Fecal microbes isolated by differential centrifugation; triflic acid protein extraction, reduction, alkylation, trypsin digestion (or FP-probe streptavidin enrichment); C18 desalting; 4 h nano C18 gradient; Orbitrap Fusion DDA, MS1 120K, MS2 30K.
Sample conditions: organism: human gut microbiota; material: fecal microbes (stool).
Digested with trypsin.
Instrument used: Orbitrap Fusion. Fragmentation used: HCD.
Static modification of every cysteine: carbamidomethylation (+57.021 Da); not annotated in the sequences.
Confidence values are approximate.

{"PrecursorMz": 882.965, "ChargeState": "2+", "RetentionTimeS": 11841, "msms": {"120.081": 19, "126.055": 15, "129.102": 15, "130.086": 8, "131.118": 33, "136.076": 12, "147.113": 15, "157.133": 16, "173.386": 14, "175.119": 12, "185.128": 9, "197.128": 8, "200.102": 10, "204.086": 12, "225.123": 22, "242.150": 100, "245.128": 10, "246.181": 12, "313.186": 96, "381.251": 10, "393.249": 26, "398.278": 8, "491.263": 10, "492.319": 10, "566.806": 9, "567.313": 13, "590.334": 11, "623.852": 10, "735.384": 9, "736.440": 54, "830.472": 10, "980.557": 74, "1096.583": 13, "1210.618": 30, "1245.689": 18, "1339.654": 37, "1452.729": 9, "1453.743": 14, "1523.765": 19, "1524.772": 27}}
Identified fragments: 120.081 is F immonium, 129.102 is y1-H2O, 130.086 is y1-NH3, 147.113 is y1, 157.133 is internal AL-CO, 185.128 is internal AL, 200.102 is internal QA, 225.123 is b2-NH3, 242.150 is b2, 245.128 is internal PF, 246.181 is y2, 313.186 is b3, 393.249 is y3, 491.263 is internal FPFV, 492.319 is y4, 590.334 is internal PFVFV, 735.384 is internal PFPFVF, 736.440 is y6, 980.557 is y8, 1210.618 is y10, 1339.654 is y11, 1452.729 is y12, 1453.743 is y12 13C, 1523.765 is y13, 1524.772 is y13 13C
Possible identities: {"LQALEDDPFPFVFVK": 0.99}
Molecular formula: C86H125N17O23
Calculated monoisotopic mass: 1763.9134 Da
Explained intensity: 77%
Neutral mass: 1763.915 Da
Residues whose order the peaks leave open: L1-Q2, P8-F9, P10-F11